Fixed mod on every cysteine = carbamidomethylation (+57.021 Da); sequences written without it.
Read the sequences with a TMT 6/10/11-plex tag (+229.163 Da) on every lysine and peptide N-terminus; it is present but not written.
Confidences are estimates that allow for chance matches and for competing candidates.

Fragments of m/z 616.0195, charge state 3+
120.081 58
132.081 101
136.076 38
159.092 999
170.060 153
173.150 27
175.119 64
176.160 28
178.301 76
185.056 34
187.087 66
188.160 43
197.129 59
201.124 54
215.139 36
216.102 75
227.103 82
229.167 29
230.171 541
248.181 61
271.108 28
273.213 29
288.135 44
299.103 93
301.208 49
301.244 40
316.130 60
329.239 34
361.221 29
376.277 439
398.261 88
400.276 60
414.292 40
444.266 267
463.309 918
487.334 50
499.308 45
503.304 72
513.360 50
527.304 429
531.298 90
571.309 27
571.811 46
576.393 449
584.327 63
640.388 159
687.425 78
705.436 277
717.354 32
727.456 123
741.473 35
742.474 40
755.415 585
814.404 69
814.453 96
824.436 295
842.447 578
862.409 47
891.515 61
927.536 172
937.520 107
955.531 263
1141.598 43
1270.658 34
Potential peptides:
1) PAEIDSLWEISK | 99%
Molecular formula: C79[13C]8H138N16[15N]2O25; Precursor mass error: +4.2 ppm; Share of listed intensity explained: 73%; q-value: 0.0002
Fragment annotation:
- y1, 376.277
- y2, 463.309
- y3, 576.393
- y4, 705.436
- y5, 891.515
- b2, 398.261
- b3, 527.304
- b4, 640.388
- b5, 755.415
- b6, 842.447
- b7, 955.531
- b9, 1270.658
- y4-H2O, 687.425
- b6-H2O, 824.436
- b7-H2O, 937.520
- a3, 499.308
- a6, 814.453
- a7, 927.536
- internal SL, 201.124
- internal WE-CO, 288.135
- internal WE, 316.130
- immonium W, 159.092
- whole tag, 230.171

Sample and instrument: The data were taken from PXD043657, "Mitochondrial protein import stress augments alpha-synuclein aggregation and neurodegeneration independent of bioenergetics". The sample derives from Mus musculus. Experimental condition: material: spinal cord, Triton X-100 insoluble fraction; extract: 0.5% Triton X-100 insoluble fraction. Peptides were generated by digestion with trypsin. MS used: Orbitrap Fusion Lumos.